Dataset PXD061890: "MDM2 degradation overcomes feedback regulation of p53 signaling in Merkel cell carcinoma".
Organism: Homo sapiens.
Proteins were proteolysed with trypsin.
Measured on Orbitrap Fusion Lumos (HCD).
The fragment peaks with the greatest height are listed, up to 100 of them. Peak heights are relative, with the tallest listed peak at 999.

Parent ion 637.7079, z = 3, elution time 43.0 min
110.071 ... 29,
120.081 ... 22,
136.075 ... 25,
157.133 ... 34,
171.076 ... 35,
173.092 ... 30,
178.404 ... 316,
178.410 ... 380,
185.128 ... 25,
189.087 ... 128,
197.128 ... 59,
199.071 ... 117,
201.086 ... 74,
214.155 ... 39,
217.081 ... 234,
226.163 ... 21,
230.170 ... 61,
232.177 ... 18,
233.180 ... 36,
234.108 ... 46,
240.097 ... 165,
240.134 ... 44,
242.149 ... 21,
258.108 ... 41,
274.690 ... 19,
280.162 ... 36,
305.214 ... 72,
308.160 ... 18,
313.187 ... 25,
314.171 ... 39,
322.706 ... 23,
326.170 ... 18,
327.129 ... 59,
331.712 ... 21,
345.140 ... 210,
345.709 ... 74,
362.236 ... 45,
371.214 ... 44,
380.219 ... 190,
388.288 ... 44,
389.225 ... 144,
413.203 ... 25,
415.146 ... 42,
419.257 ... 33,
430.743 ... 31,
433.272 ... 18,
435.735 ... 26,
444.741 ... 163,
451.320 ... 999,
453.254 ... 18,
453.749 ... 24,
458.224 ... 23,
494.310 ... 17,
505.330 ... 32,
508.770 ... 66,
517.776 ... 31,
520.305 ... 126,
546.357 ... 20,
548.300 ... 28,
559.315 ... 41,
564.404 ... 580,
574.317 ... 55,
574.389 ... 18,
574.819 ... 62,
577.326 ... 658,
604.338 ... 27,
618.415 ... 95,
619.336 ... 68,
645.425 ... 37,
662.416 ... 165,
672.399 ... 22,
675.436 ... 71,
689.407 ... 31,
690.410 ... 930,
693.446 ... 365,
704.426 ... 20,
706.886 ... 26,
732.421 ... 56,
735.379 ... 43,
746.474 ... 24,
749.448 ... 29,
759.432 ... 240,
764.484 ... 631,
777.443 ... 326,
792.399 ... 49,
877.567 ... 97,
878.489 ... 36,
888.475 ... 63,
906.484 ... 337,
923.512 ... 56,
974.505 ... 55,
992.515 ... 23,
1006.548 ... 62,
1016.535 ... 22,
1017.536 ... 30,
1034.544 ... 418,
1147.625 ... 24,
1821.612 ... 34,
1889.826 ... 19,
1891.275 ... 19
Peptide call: (+304.21)-GGTGISEQIAELK(+304.21)
P(correct): 99%
Chemical formula: C71[13C]14H145N17[15N]4O27 | Theoretical neutral mass: 1910.0970 Da | Matched intensity: 72% | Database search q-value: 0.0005 | Protein match: Probable ATP-dependent RNA helicase DDX46 (DDX46, Q7L014) | Protein positions: 481-493 | Taxon: Homo sapiens | Order not fixed by the main ion series: none
Fragment assignments:
157.133,int IA-CO
173.092,int AE-CO
185.128,int IA
189.087,int SE-CO
199.071,int SE-H2O
201.086,int AE
214.155,int QI-CO
217.081,int SE
226.163,y1 2+
240.097,int EQ-H2O
242.149,int QI
258.108,int EQ
305.214,whole tag
313.187,int QIA
314.171,int IAE
327.129,int SEQ-H2O
345.140,int SEQ
362.236,b1
419.257,b2
451.320,y1
458.224,int ISEQ
494.310,y6-H2O 2+
520.305,b3
559.315,b4-H2O
564.404,y2
577.326,b4
662.416,a5
672.399,b5-H2O
675.436,y3-H2O
690.410,b5
693.446,y3
746.474,y4-H2O
749.448,a6
759.432,b6-H2O
764.484,y4
777.443,b6
877.567,y5
878.489,a7
888.475,b7-H2O
906.484,b7
1006.548,a8
1016.535,b8-H2O
1034.544,b8
1147.625,b9